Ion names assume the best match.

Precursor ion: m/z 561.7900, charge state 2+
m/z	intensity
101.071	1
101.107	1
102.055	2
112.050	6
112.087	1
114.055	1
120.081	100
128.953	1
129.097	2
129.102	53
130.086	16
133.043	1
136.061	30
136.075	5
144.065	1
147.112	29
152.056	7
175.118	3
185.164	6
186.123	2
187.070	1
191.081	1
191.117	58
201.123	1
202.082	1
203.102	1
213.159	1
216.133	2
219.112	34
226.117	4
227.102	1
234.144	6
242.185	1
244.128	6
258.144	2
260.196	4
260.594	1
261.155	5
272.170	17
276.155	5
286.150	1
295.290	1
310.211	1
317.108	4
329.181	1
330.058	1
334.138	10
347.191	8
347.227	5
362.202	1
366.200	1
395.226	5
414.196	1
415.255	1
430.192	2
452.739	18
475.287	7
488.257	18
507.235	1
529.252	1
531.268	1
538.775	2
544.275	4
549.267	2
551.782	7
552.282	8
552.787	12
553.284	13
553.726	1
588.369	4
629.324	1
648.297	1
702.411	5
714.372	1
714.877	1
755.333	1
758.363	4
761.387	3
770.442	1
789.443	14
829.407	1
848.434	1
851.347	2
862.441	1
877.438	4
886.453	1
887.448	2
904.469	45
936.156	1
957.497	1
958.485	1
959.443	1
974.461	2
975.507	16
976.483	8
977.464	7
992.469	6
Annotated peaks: 147.112 -> y1 | 276.155 -> y2 | 347.191 -> y3 | 475.287 -> y4 | 588.369 -> y5 | 702.411 -> y6 | 789.443 -> y7 | 395.226 -> y7(2+) | 904.469 -> y8 | 452.739 -> y8(2+) | 975.507 -> y9 | 488.257 -> y9(2+) | 219.112 -> b2 | 334.138 -> b3 | 648.297 -> b6 | 129.102 -> y1-18 | 130.086 -> y1-17 | 258.144 -> y2-18 | 329.181 -> y3-18 | 886.453 -> y8-18 | 887.448 -> y8-17 | 957.497 -> y9-18 | 958.485 -> y9-17 | 959.443 -> b9-17 | 191.117 -> a2 | 552.787 -> precursor-18(2+) | 187.070 -> internal AD | 202.082 -> internal SN | 242.185 -> internal LK | 317.108 -> internal DSN | 430.192 -> internal DSNL | 101.107 -> Imm-K | 102.055 -> Imm-E | 120.081 -> Imm-F | 553.284 -> precursor-18(2+) iso1
Potential peptides:
1. FADSNLKAEK - firm, 99%
Formula: C49H79N13O17; Calculated mass: 1121.5717 Da; Backbone bonds with an ion: 9 of 9

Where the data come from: The sample comes from Homo sapiens. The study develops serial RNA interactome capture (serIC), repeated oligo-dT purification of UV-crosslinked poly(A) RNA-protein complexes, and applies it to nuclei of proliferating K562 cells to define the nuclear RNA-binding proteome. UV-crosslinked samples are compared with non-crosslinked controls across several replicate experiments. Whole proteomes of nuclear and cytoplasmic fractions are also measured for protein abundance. Cleavage enzyme: trypsin. The experiment used HCD for fragmentation.